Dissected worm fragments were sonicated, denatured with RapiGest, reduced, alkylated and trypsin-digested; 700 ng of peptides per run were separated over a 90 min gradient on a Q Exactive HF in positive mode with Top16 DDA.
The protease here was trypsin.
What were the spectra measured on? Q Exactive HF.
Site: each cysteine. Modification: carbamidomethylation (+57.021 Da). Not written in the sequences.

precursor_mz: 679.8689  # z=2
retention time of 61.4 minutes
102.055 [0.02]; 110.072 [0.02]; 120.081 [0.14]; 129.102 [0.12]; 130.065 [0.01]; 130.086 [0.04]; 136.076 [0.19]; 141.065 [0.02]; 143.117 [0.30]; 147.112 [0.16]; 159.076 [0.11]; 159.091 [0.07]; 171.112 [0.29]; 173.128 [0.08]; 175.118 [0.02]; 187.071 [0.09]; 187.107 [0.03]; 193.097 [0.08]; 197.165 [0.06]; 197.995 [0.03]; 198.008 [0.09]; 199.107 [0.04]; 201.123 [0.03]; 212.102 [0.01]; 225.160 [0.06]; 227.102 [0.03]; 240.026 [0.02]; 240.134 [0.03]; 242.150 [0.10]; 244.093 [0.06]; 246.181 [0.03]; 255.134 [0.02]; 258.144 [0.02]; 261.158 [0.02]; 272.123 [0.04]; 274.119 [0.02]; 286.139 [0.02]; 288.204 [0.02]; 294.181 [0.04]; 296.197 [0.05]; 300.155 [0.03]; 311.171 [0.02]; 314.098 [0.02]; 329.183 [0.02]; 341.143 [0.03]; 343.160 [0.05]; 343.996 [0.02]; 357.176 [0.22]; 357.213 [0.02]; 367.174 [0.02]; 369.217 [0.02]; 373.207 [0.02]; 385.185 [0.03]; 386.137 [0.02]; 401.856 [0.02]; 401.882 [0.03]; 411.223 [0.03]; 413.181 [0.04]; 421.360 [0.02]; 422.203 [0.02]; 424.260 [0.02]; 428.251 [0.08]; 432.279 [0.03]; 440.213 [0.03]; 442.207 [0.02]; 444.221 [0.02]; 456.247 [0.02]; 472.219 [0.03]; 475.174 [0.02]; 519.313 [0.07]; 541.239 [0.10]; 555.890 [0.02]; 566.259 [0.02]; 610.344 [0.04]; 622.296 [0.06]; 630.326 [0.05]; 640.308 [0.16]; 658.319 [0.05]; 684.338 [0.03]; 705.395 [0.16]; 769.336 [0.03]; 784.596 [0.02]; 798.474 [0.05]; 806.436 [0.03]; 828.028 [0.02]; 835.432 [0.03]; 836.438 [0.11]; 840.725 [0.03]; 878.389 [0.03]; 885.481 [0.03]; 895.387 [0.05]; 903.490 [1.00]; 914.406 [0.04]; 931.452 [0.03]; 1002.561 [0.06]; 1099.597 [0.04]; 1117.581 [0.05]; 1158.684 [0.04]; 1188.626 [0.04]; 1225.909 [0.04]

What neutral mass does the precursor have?
Result 1357.723 Da; calc: (m/z − 1.00728) × 2.

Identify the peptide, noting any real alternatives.
GLADVPTWSSVVK
Match probability: 0.99

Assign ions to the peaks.
903.490 y8
143.117 a2
171.112 b2
357.176 b4
147.112 y1
705.395 y6
129.102 y1-18
159.076 int AD-28
242.150 b3
187.071 int AD
428.251 a5
159.091 W immonium
519.313 y5
1002.561 y9
1117.581 y10
658.319 int PTWSSV
199.107 int PT
130.086 y1-17
1188.626 y11
187.107 int SV
246.181 y2
885.481 y8-18
472.219 int PTWS
806.436 y7
300.155 int LAD
385.185 int PTW
432.279 y4
329.183 a4
373.207 int SSVV
456.247 b5
286.139 int ADV
274.119 int WS
367.174 int PTW-18